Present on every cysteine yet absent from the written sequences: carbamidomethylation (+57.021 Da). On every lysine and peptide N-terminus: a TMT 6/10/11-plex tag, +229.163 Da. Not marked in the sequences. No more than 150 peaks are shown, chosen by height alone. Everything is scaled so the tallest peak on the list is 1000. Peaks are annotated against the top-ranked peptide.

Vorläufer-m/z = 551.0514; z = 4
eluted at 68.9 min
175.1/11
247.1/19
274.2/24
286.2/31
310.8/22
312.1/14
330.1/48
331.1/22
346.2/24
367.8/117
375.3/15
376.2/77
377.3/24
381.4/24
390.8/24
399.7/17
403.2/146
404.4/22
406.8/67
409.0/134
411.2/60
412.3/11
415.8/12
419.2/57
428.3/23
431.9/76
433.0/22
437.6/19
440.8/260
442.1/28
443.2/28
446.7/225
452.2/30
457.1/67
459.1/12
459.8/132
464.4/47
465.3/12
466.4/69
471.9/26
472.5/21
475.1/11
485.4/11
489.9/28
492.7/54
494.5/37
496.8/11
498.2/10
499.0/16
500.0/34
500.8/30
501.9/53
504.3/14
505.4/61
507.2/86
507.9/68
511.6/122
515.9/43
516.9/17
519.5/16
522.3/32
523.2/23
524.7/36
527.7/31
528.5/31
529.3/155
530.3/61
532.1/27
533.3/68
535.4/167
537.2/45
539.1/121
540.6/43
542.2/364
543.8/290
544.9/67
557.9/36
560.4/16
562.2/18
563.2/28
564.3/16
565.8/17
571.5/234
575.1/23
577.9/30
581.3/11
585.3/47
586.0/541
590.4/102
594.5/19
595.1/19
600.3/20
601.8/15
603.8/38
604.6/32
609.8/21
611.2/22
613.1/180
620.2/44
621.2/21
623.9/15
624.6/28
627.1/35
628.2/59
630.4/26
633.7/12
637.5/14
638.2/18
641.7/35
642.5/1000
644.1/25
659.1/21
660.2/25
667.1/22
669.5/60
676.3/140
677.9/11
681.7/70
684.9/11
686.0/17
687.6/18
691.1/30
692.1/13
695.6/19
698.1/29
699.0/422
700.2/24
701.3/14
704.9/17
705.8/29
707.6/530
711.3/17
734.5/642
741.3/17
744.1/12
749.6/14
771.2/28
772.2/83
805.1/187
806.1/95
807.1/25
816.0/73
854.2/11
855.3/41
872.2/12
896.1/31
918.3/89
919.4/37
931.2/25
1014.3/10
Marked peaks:
274.2: y2
411.2: y3
571.5: y4
367.8: y5^2
805.1: y6
403.2: y6^2
918.3: y7
459.8: y7^2
535.4: y13^3
586.0: b8^2
642.5: b9^2
699.0: b10^2
734.5: b11^2 or y5
412.3: y3 isotope
806.1: y6 isotope
919.4: y7 isotope
Suggested sequence: RVLVDDGWILAYCHVR
Confidence in the match: 99%
Theoretical neutral mass: 2200.1778 Da
Mass error: -0.6 ppm
Explained intensity: 38%
Bonds covered: 8 of 15
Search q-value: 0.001
Organism: Mus musculus
Measured neutral mass: 2200.176 Da
Order not shown by the fragments: R1-L3, V4-W8, V15-R16

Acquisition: Sample source (organism): Mus musculus. enzyme=trypsin. How were the ions fragmented? By CID. Fragment masses are of low resolution, good to about 0.5 m/z.